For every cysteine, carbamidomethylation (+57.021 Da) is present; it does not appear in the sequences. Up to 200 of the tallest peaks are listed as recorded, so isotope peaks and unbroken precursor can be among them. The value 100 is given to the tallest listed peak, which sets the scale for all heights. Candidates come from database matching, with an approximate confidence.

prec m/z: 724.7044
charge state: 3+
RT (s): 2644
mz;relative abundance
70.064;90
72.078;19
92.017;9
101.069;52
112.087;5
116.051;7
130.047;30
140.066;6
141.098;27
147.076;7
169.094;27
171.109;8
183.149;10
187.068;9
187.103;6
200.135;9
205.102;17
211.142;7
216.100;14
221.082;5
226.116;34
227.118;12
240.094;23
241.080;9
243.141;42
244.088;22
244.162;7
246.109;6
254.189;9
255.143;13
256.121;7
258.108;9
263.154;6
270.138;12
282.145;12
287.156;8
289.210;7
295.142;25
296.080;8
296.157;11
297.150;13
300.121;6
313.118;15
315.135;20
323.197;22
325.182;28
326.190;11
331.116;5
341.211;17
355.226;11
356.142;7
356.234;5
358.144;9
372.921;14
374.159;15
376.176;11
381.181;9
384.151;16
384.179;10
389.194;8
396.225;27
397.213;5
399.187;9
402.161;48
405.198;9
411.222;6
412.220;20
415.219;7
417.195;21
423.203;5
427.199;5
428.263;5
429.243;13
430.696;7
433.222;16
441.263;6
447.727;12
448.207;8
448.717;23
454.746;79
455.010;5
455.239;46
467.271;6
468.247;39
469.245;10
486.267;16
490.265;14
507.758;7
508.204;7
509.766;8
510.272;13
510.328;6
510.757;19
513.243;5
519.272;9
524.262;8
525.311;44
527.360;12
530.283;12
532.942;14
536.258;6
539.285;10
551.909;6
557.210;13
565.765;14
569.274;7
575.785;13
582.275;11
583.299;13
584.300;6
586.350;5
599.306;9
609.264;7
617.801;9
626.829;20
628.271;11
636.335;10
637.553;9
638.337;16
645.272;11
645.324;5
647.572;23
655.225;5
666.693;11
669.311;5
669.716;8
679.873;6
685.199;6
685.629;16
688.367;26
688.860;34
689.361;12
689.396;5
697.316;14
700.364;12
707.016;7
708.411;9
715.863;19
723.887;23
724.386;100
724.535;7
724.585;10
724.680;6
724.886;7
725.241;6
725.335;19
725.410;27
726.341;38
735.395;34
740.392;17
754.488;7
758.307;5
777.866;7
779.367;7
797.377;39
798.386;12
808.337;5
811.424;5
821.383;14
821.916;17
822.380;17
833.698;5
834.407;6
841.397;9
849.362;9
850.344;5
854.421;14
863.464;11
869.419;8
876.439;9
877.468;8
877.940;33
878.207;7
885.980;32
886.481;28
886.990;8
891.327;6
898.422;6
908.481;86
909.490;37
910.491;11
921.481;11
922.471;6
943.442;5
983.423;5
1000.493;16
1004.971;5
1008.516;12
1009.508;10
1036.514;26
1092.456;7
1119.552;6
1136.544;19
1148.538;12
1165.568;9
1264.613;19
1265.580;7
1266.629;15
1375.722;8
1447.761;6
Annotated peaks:
y2	244.162
y3	341.211
y3++	171.109
y5	525.311
y5++	263.154
y7	740.392
y8	811.424
y9	908.481
y9++	454.746
y11	1165.568
y11++	583.299
y13	1375.722
y13++	688.367
y17++	885.980
y18++	921.481
b5	402.161
b8	726.341
b9	797.377
b12	1136.544
b13	1264.613
y4-NH3	411.222
y6-NH3	636.335
y8-H2O++	397.213
y10-H2O++	509.766
y11-NH3	1148.538
y17-NH3++	877.468
b4-H2O	313.118
b5-H2O	384.151
b7-H2O	609.264
b9-H2O	779.367
b12-NH3	1119.552
a3	246.109
internal EGA	258.108
internal PSP	282.145
internal APQV	396.225
internal PLEQ	468.247
Imm-P	70.064
Imm-V	72.078
b9 isotope	798.386
y17++ isotope	886.481
y17++ 2nd isotope	886.990
y9 isotope	909.490
y9 2nd isotope	910.491
Best hit: SGEGAPQVAPLEQPASQPSPPK (fairly confident)
Elemental formula: C94H150N26O33 | Calculated mass: 2171.0859 Da | Share of listed intensity explained: 32% | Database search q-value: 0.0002 | Observed mass: 2171.091 Da

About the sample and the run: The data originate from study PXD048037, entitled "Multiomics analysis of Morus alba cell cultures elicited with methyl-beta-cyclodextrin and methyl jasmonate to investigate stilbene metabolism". Source organism: Morus alba. Lyophilized cells washed, phenol protein extraction, methanol/ammonium acetate precipitation, trypsin digestion, C18 cleanup; Agilent 1290 UHPLC with AdvanceBio Peptide mapping column, 3-40% ACN gradient, 6550 iFunnel Q-TOF, Auto MS/MS top 20, label-free. Experimental condition: material: suspension culture cells; extract: total protein, phenol extraction, tryptic digest. The proteins were cleaved with trypsin. Tandem mass spectra were obtained on 6550 iFunnel Q-TOF LC/MS by means of CID fragmentation.